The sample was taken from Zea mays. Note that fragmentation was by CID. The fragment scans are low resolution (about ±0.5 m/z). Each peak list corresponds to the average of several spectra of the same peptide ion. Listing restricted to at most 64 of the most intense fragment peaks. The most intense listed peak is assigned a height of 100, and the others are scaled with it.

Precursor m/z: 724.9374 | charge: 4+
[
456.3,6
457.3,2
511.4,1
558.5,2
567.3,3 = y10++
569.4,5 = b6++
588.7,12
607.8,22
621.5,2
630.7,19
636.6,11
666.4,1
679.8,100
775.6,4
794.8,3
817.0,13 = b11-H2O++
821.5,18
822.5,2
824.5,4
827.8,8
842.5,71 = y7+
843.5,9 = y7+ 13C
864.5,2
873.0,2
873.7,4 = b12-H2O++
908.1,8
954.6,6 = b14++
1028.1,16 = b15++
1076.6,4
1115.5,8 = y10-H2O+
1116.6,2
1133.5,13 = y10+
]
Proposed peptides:
#1 [TMT6plex]-K[TMT6plex]LNLPILPTTTIGSFPQTVELR 0.90
Chemical formula: C128[13C]8H228N30[15N]2O36
Intensity explained: 39%
Backbone bonds with an ion: 4 of 21
Order not shown by the fragments: K1-I6, L7-I12, G13-S14, P16-R22